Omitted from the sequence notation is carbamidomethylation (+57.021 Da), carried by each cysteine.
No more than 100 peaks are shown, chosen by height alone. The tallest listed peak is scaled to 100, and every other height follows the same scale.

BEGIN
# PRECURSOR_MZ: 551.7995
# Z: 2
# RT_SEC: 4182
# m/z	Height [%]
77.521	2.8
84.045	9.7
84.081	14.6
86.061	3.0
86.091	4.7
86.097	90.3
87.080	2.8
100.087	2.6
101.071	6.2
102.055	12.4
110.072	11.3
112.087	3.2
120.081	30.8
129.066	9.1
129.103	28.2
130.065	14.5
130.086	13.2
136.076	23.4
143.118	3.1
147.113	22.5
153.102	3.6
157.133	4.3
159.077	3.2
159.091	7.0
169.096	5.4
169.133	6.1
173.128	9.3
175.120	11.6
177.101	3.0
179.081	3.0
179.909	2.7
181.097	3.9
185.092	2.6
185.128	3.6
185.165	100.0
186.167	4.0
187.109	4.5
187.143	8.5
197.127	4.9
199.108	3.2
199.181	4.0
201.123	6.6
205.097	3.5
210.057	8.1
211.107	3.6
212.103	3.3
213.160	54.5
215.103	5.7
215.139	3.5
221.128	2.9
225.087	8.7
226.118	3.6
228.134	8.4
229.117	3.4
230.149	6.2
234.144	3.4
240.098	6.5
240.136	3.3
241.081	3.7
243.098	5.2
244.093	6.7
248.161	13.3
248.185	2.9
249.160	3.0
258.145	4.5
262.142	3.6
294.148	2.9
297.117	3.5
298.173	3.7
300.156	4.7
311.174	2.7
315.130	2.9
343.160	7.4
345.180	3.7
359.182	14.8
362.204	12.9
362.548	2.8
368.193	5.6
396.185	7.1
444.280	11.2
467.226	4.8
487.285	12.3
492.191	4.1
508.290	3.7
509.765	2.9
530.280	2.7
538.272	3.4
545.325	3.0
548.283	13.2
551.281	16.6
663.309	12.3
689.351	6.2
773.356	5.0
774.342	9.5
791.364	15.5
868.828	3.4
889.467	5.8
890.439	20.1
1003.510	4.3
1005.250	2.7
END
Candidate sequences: {"VLVQDWNTK": "almost certain, 99%"}
Modifications: none
Formula: C50H79N13O15
Calculated monoisotopic mass: 1101.5819 Da
Mass error: +2.3 ppm
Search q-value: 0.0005
Organism: Caenorhabditis elegans
Precursor neutral mass: 1101.584 Da
Residues whose order the peaks leave open: none
Marked peaks: 147.113 y1; 248.161 y2; 362.204 y3; 548.283 y4; 663.309 y5; 791.364 y6; 396.185 y6^2+; 890.439 y7; 1003.510 y8; 213.160 b2; 129.103 y1-18; 130.086 y1-17; 230.149 y2-18; 345.180 y3-17; 530.280 y4-18; 773.356 y6-18; 774.342 y6-17; 185.165 a2; 228.134 int(VQ); 244.093 int(QD); 343.160 int(VQD); 84.045 Q-17 immonium; 84.081 K-17 immonium; 86.097 L/I immonium; 101.071 Q immonium; 159.091 W immonium; 186.167 a2 isotope

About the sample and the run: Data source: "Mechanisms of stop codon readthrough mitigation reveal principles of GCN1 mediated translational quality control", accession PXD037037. Organisms in this study: Caenorhabditis elegans and Homo sapiens. Proteins were cut into peptides with trypsin. The peptide ions were fragmented by HCD; the mass spectrometer was Q Exactive HF.